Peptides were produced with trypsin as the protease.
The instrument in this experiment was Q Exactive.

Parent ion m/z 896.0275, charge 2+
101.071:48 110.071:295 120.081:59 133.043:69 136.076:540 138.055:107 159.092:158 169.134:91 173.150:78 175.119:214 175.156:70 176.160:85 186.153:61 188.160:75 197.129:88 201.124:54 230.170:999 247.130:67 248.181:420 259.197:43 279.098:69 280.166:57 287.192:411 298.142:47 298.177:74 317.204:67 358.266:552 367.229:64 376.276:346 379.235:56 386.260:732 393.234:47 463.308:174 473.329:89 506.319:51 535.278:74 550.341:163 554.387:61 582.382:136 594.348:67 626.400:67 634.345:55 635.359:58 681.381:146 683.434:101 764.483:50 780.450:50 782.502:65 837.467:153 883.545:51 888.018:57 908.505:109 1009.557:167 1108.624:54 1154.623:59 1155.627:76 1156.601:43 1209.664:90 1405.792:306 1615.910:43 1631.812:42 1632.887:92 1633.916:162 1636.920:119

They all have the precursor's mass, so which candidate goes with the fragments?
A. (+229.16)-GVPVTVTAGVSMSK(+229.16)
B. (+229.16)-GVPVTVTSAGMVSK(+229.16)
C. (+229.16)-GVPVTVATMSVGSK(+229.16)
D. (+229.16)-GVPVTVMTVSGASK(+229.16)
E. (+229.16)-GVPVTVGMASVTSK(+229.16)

Option A: (+229.16)-GVPVTVTAGVSMSK(+229.16).

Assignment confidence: 99%
Assignments: 169.134 is int VP-CO | 197.129 is int VP | 201.124 is int VT | 230.170 is cleaved tag | 259.197 is a1 | 280.166 is int PVT-H2O | 287.192 is b1 | 298.177 is int PVT | 358.266 is a2 | 376.276 is y1 | 386.260 is b2 | 463.308 is y2 | 554.387 is a4 | 582.382 is b4 | 594.348 is y3 | 681.381 is y4 | 683.434 is b5 | 764.483 is b6-H2O | 780.450 is y5 | 782.502 is b6 | 837.467 is y6 | 883.545 is b7 | 908.505 is y7 | 1009.557 is y8 | 1108.624 is y9 | 1209.664 is y10 | 1405.792 is y12